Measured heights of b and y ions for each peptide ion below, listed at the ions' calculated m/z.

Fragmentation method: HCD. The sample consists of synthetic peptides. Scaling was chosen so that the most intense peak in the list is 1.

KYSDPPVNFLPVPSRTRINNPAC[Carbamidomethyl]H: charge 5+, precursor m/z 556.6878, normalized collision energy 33
156.077: 1.000 = y1
292.166: 0.009 = b2
296.142: 0.021 = b5++
316.107: 0.055 = y2
344.669: 0.048 = b6++
379.198: 0.024 = b3
394.203: 0.012 = b7++
451.224: 0.007 = b8++
474.905: 0.039 = y12+++
484.197: 0.016 = y4
491.238: 0.007 = y8++
494.225: 0.196 = b4
524.759: 0.037 = b9++
540.279: 0.456 = y14+++
577.974: 0.119 = y15+++
591.277: 0.233 = b5
626.997: 0.060 = y16+++
629.827: 0.008 = b11++
665.011: 0.091 = y17+++
688.330: 0.015 = b6
698.034: 0.014 = y18+++
711.855: 0.070 = y12++
761.389: 0.018 = y13++
787.398: 0.056 = b7
798.429: 0.016 = b21+++
809.915: 0.237 = y14++
866.457: 0.040 = y15++
901.441: 0.030 = b8
939.991: 0.013 = y16++
1048.510: 0.012 = b9
1232.658: 0.008 = b22++

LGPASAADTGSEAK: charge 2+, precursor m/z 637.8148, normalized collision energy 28
147.113: 0.047 = y1
171.113: 0.032 = b2
218.150: 0.046 = y2
268.166: 0.084 = b3
339.203: 0.081 = b4
426.235: 0.042 = b5
434.225: 0.008 = y4
491.246: 0.029 = y5
497.272: 0.039 = b6
552.762: 1.000 = y12++
568.309: 0.011 = b7
581.273: 0.250 = y13++
592.294: 0.083 = y6
683.336: 0.014 = b8
707.321: 0.101 = y7
778.358: 0.255 = y8
849.395: 0.223 = y9
936.427: 0.315 = y10
1007.464: 0.091 = y11
1057.480: 0.012 = b12
1104.517: 0.041 = y12
1161.538: 0.039 = y13

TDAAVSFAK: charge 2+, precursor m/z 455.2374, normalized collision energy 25
147.113: 0.032 = y1
217.082: 0.717 = b2
218.150: 0.057 = y2
276.163: 0.007 = y5++
288.119: 0.243 = b3
311.682: 0.003 = y6++
347.200: 0.016 = y7++
359.156: 0.077 = b4
365.218: 0.057 = y3
404.714: 0.005 = y8++
452.250: 0.251 = y4
458.225: 0.016 = b5
545.257: 0.003 = b6
551.319: 0.408 = y5
622.356: 0.436 = y6
693.393: 1.000 = y7
763.362: 0.002 = b8
808.420: 0.239 = y8

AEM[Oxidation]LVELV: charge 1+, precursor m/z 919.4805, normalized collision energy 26
201.087: 0.016 = b2
231.170: 0.036 = y2
348.122: 0.701 = b3
461.206: 1.000 = b4
560.275: 0.911 = b5
572.365: 0.023 = y5
689.317: 0.898 = b6
719.401: 0.029 = y6
802.401: 0.570 = b7

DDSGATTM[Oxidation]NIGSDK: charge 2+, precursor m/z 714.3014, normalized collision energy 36
147.113: 0.280 = y1
231.061: 0.627 = b2
262.140: 0.172 = y2
318.093: 0.078 = b3
349.172: 0.252 = y3
375.115: 0.086 = b4
406.193: 1.000 = y4
446.152: 0.062 = b5
519.277: 0.336 = y5
633.320: 0.483 = y6
780.356: 0.306 = y7
881.403: 0.366 = y8
982.451: 0.401 = y9
1110.510: 0.081 = y11

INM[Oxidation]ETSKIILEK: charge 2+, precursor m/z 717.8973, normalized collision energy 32
147.113: 1.000 = y1
228.134: 0.540 = b2
276.155: 0.584 = y2
375.170: 0.191 = b3
389.239: 0.764 = y3
466.295: 0.033 = y8++
502.324: 0.321 = y4
504.212: 0.071 = b4
530.816: 0.034 = y9++
604.334: 0.471 = y10++
615.408: 0.188 = y5
661.355: 0.750 = y11++
743.503: 0.093 = y6
820.387: 0.117 = b7
830.535: 0.265 = y7
931.582: 0.370 = y8
933.471: 0.190 = b8
1060.625: 0.325 = y9
1159.639: 0.036 = b10
1207.660: 0.094 = y10
1288.682: 0.034 = b11

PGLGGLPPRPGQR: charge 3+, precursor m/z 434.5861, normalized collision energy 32
155.081: 0.270 = b2
175.119: 0.107 = y1
268.166: 0.031 = b3
303.178: 0.005 = y2
307.180: 0.004 = y5++
325.187: 0.013 = b4
355.706: 0.010 = y6++
382.208: 0.012 = b5
404.233: 0.194 = y7++
457.252: 0.080 = y4
460.775: 0.022 = y8++
489.286: 0.085 = y9++
495.293: 0.010 = b6
517.796: 0.542 = y10++
574.338: 0.324 = y11++
602.849: 1.000 = y12++
710.406: 0.013 = y6
807.458: 0.036 = y7

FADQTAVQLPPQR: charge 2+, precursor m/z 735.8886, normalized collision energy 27
175.119: 0.035 = y1
219.113: 0.048 = b2
334.140: 0.059 = b3
400.230: 0.063 = y3
497.283: 1.000 = y4
563.246: 0.044 = b5
610.367: 0.136 = y5
634.283: 0.044 = b6
733.352: 0.053 = b7
738.426: 0.264 = y6
837.494: 0.195 = y7
861.410: 0.039 = b8
908.531: 0.184 = y8
974.494: 0.083 = b9
1009.579: 0.160 = y9
1252.664: 0.062 = y11

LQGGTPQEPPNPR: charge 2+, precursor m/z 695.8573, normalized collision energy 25
175.119: 0.011 = y1
242.150: 0.463 = b2
272.172: 0.172 = y2
299.171: 0.068 = b3
356.193: 0.034 = b4
386.215: 0.010 = y3
419.214: 0.002 = y7++
457.241: 0.258 = b5
467.741: 0.248 = y8++
483.267: 0.042 = y4
518.265: 0.041 = y9++
546.775: 0.003 = y10++
554.293: 0.006 = b6
575.286: 0.063 = y11++
580.320: 0.953 = y5
639.315: 0.107 = y12++
682.352: 0.037 = b7
709.363: 0.118 = y6
811.394: 0.218 = b8
837.421: 0.033 = y7
908.447: 0.008 = b9
934.474: 1.000 = y8
1035.522: 0.048 = y9
1092.543: 0.055 = y10
1119.543: 0.042 = b11
1149.565: 0.442 = y11
1216.596: 0.001 = b12
1277.623: 0.003 = y12

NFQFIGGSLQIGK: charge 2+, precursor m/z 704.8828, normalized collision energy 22
147.113: 0.091 = y1
204.134: 0.216 = y2
262.119: 0.156 = b2
317.218: 0.161 = y3
390.177: 0.381 = b3
445.277: 0.060 = y4
537.246: 0.419 = b4
558.361: 0.036 = y5
574.327: 0.208 = y11++
645.393: 0.024 = y6
647.861: 0.045 = y12++
650.330: 0.237 = b5
702.414: 0.188 = y7
707.351: 0.047 = b6
759.436: 1.000 = y8
764.373: 0.021 = b7
872.520: 0.479 = y9
1019.588: 0.515 = y10
1092.547: 0.044 = b10
1147.647: 0.177 = y11
1205.631: 0.092 = b11

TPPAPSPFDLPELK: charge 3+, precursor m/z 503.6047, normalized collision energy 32
147.113: 0.156 = y1
199.108: 0.413 = b2
243.650: 0.095 = y4++
260.197: 0.410 = y2
296.160: 0.025 = b3
300.192: 0.030 = y5++
367.198: 0.116 = b4
389.239: 0.038 = y3
464.250: 0.019 = b5
479.766: 0.066 = y8++
486.292: 1.000 = y4
523.282: 0.015 = y9++
551.282: 0.028 = b6
571.808: 0.022 = y10++
599.376: 0.382 = y5
655.853: 0.029 = y12++
704.380: 0.028 = y13++
714.403: 0.566 = y6
861.472: 0.341 = y7
958.524: 0.027 = y8
1045.556: 0.014 = y9
1142.609: 0.022 = y10

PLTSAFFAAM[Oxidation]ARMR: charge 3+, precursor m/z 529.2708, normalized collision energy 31
175.119: 0.080 = y1
211.144: 0.201 = b2
312.192: 0.051 = b3
399.224: 0.008 = b4
411.707: 0.008 = y7++
470.261: 0.008 = b5
485.241: 0.021 = y8++
558.776: 0.072 = y9++
594.294: 0.074 = y10++
637.810: 0.214 = y11++
680.333: 0.011 = y5
688.334: 1.000 = y12++
744.876: 0.438 = y13++

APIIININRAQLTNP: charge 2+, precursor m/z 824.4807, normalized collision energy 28
116.071: 0.339 = y1
169.097: 0.440 = b2
230.114: 0.643 = y2
282.181: 1.000 = b3
331.161: 0.315 = y3
395.265: 0.953 = b4
444.245: 0.146 = y4
457.246: 0.039 = y8++
503.314: 0.026 = b9++
508.349: 0.524 = b5
538.832: 0.064 = b10++
572.304: 0.072 = y5
602.862: 0.678 = b11++
622.392: 0.297 = b6
659.404: 0.562 = b12++
709.928: 0.477 = b13++
735.476: 0.195 = b7
740.436: 0.170 = y13++
766.949: 0.739 = b14++
799.442: 0.115 = y7
849.519: 0.035 = b8
913.485: 0.429 = y8
1005.620: 0.200 = b9
1026.569: 0.285 = y9
1076.657: 0.245 = b10
1140.612: 0.885 = y10
1204.716: 0.529 = b11
1253.696: 0.732 = y11
1317.800: 0.490 = b12
1366.780: 0.298 = y12
1418.848: 0.495 = b13
1479.864: 0.106 = y13
1532.891: 0.121 = b14